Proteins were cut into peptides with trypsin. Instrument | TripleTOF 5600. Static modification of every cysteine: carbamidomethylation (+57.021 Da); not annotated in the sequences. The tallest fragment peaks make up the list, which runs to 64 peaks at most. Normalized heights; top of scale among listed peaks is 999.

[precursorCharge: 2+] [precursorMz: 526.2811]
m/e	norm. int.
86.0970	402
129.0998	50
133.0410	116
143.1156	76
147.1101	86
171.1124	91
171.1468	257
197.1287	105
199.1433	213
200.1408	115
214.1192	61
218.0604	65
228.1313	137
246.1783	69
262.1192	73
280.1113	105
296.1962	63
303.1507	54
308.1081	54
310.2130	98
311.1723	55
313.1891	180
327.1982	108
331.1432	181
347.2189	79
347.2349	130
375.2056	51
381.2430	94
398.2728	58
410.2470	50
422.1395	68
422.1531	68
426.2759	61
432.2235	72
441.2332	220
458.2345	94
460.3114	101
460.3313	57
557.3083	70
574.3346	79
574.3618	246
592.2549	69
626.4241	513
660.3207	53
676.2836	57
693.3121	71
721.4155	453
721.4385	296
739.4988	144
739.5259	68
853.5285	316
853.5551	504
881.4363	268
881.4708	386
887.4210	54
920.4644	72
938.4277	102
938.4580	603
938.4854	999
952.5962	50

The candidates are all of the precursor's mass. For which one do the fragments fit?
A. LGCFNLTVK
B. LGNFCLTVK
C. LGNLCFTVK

Option: A; peptide: LGCFNLTVK. Count the b and y ions that match: 12 for A, 10 for B and 7 for C.

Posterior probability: 99%
Peak identities:
86.0970: L/I immonium
143.1156: a2
147.1101: y1
171.1124: b2
246.1783: y2
303.1507: a3
331.1432: b3
347.2349: y3
375.2056: int. FNL
432.2235: y7-H2O++
441.2332: y7++
460.3114: y4
574.3618: y5
592.2549: b5
721.4155: y6
881.4708: y7
920.4644: y8-H2O
938.4854: y8